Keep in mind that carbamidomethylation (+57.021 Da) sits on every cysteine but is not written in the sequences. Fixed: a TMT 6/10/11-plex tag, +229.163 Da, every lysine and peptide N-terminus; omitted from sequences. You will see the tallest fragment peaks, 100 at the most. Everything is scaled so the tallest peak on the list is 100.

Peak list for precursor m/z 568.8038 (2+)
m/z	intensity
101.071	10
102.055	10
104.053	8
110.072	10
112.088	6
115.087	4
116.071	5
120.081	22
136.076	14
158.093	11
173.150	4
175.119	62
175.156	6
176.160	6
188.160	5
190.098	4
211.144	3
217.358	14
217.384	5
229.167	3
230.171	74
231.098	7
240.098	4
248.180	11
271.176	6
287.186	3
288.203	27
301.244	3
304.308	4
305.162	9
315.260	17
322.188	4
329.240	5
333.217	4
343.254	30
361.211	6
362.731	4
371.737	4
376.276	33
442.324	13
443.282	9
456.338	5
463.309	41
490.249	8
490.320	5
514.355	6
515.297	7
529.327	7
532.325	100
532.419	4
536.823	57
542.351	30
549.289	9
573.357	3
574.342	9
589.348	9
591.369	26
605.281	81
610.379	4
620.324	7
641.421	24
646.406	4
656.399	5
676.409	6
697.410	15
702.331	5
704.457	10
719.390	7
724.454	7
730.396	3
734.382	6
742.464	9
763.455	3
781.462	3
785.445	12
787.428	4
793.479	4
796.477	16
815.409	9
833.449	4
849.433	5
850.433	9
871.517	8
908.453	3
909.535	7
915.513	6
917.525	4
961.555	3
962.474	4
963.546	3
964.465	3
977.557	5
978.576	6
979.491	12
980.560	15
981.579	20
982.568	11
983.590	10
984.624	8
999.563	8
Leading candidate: MEDPLFR
Conf.: 99%
Close rivals: nothing close
Molecular formula: C48[13C]4H82N11[15N]O14S
Calculated monoisotopic mass: 1135.5899 Da
Precursor error: +2.8 ppm
Intensity explained: 34%
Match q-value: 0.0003
Measured neutral mass: 1135.593 Da
Identified fragments:
imm E	102.06
imm M	104.05
imm R-NH3	112.09
imm F	120.08
y1-NH3	158.09
y1	175.12
intact tag	230.17
y2-NH3	305.16
y2	322.19
a1	333.22
b1	361.21
b2	490.25
y4-NH3	515.30
y4	532.33
b3	605.28
b4	702.33
Probably co-isolated: VNVVTEQLQSK [z=3] - y1 376.28, b2 443.28, y2 463.31, b3 542.35, y3 591.37, b4 641.42, b5 742.46, y6 961.56, b7 999.56

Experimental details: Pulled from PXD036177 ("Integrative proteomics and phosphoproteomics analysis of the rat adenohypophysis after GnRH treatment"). The sample was obtained from Rattus norvegicus. Sample conditions: material: adenohypophysis; multiplexed conditions: negative control and GnRH (gonadorelin) treated. Digestion enzyme: trypsin. Setup: Q Exactive HF, HCD.